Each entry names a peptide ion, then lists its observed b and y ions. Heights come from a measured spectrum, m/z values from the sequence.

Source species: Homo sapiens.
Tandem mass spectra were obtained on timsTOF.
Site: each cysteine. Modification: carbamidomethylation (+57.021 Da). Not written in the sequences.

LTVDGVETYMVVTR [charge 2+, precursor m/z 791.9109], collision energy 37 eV
215.139 35 b(2)
276.167 25 y(2)
314.207 24 b(3)
375.235 38 y(3)
429.234 14 b(4)
474.303 40 y(4)
486.256 47 b(5)
585.324 100 b(6)
605.344 44 y(5)
714.367 26 b(7)
768.407 54 y(6)
815.415 14 b(8)
869.455 28 y(7)
978.478 31 b(9)
998.498 42 y(8)
1097.566 30 y(9)
1109.518 22 b(10)
1154.587 75 y(10)
1208.587 18 b(11)
1269.614 15 y(11)
1368.683 19 y(12)

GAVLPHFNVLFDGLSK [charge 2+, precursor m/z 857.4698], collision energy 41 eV
228.134 63 b(3)
234.145 56 y(2)
404.250 100 y(4)
438.271 92 b(5)
519.277 20 y(5)
575.330 33 b(6)
666.346 54 y(6)
722.398 24 b(7)
779.430 32 y(7)
836.441 32 b(8)
878.498 19 y(8)
992.541 66 y(9)
1048.594 32 b(10)
1139.609 26 y(10)
1195.662 33 b(11)
1276.668 16 y(11)
1310.689 23 b(12)
1367.711 19 b(13)
1373.721 39 y(12)

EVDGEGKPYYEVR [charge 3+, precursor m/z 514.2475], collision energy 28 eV
274.187 39 y(2)
403.230 23 y(3)
413.708 49 y(6)(2+)
488.225 10 b(9)(2+)
506.267 18 y(8)(2+)
530.209 20 b(5)
566.293 97 y(4)
570.788 43 y(9)(2+)
599.299 99 y(10)(2+)
656.812 94 y(11)(2+)
706.346 42 y(12)(2+)
729.357 49 y(5)
826.409 100 y(6)
954.504 25 y(7)
1011.526 26 y(8)

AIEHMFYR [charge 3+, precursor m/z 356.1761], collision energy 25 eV
338.182 21 y(2)
377.179 66 y(5)(2+)
441.700 100 y(6)(2+)
485.251 47 y(3)
498.242 47 y(7)(2+)
616.291 77 y(4)
753.350 29 y(5)
882.393 36 y(6)

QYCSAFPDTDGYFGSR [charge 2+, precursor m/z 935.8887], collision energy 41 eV
292.129 77 b(2)
319.172 100 y(3)
452.160 61 b(3)
466.241 54 y(4)
539.192 42 b(4)
610.229 70 b(5)
686.326 52 y(6)
757.297 50 b(6)
801.353 48 y(7)
902.400 72 y(8)
969.377 48 b(8)
1017.427 46 y(9)
1114.480 62 y(10)
1261.548 52 y(11)
1332.585 43 y(12)
1419.618 33 y(13)

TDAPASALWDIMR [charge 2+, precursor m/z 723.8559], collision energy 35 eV
217.082 69 b(2)
288.119 32 b(3)
306.159 23 y(2)
385.172 91 b(4)
419.243 21 y(3)
456.209 31 b(5)
534.270 54 y(4)
543.241 49 b(6)
614.278 36 b(7)
720.350 100 y(5)
727.362 25 b(8)
833.434 44 y(6)
904.471 69 y(7)
913.441 29 b(9)
991.503 70 y(8)
1028.468 19 b(10)
1062.540 56 y(9)
1141.552 16 b(11)
1159.593 36 y(10)
1230.630 12 y(11)

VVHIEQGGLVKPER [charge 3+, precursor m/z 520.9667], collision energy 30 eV
265.158 64 y(4)(2+)
304.162 19 y(2)
314.692 54 y(5)(2+)
336.203 46 b(3)
401.214 75 y(3)
410.719 83 b(8)(2+)
428.256 50 y(8)(2+)
449.287 31 b(4)
492.285 34 y(9)(2+)
529.309 40 y(4)
556.807 50 y(10)(2+)
578.330 30 b(5)
613.349 85 y(11)(2+)
628.378 51 y(5)
629.369 71 b(12)(2+)
681.878 67 y(12)(2+)
706.388 26 b(6)
731.412 100 y(13)(2+)
741.462 16 y(6)
763.410 35 b(7)
798.483 38 y(7)
820.431 70 b(8)
855.505 56 y(8)
933.515 29 b(9)
983.563 14 y(9)
1032.584 32 b(10)
1112.606 54 y(10)
1160.679 21 b(11)
1225.690 26 y(11)